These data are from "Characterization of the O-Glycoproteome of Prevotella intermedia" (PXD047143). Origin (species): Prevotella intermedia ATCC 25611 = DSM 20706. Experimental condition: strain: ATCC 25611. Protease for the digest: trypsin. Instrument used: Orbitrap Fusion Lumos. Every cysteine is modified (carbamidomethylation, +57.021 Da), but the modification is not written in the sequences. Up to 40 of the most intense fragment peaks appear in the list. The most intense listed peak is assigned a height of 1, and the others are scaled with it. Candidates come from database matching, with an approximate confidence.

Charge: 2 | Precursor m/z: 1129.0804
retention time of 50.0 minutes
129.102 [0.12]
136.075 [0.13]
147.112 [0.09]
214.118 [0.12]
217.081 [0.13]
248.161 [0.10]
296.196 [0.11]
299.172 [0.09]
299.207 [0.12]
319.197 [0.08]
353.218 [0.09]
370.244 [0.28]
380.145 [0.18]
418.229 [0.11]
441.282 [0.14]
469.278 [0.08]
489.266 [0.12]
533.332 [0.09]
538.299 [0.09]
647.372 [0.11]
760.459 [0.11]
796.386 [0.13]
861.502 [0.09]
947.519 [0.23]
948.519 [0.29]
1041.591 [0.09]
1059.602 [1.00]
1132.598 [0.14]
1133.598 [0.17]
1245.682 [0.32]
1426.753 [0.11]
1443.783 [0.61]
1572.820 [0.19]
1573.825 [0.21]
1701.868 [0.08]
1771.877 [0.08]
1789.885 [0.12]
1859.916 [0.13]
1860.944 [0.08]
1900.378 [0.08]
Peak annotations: no assignments
Candidate: unassigned